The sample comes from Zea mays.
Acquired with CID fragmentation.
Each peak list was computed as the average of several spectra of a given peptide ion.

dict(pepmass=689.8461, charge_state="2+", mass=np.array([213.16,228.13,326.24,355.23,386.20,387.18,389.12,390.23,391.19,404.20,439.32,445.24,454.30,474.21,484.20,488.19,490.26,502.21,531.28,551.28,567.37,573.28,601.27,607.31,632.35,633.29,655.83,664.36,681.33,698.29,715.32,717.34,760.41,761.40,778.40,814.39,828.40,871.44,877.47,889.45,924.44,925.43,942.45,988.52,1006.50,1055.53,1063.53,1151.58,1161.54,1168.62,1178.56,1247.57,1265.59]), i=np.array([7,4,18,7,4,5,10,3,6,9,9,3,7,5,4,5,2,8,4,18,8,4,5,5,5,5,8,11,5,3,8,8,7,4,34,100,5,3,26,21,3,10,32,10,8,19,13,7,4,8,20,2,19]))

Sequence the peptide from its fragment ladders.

With m/z 689.8461 and charge 2+, the precursor has a neutral mass of 1377.678 Da.

y ions read from the C-terminal end; the starting point is water plus a proton (19.018):
y(n) 404.20: +385.18 = an unread stretch
y(n) 551.28: +147.08 = F
y(n) 664.36: +113.08 = L/I
y(n) 778.40: +114.04 = N
y(n) 877.47: +99.07 = V
y(n) 1006.50: +129.03 = E
y(n) 1063.53: +57.03 = G
y(n) 1178.56: +115.03 = D
y(n) 1265.59: +87.03 = S
From the final y ion to the whole peptide (MH+): 113.09 = L/I

Starting from a proton (1.007), the b series reads from the N-terminus:
b(n) 502.21: +501.20 = an unread stretch
b(n) 601.27: +99.06 = V
b(n) 715.32: +114.05 = N
b(n) 828.40: +113.08 = L/I

These steps get as far as LSDGEVNLF<gap 385.18>, leaving the gaps open. L is written for L/I.

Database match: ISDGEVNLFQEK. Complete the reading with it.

QEK weighs 385.196, for the gap of 385.18.
The peptide's calculated mass is 1377.678 Da.

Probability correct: 99%
Ion assignments: y(3) +QEK (404.20); y(4) +F (551.28); y(5) +L (664.36); y(6) +N (778.40); y(7) +V (877.47); y(8) +E (1006.50); y(9) +G (1063.53); y(10) +D (1178.56); y(11) +S (1265.59); y(11)^2 (633.29); b(5) (502.21); b(6) +V (601.27); b(7) +N (715.32); b(8) +L (828.40); y(3)-18 (386.20); y(3)-17 (387.18); y(10)-17 (1161.54); y(11)-18 (1247.57); b(5)-18 (484.20); b(7)-17 (698.29); a(5) (474.21); a(6) (573.28); p-17^2 (681.33); int(NL) (228.13); int(SDGE) (389.12)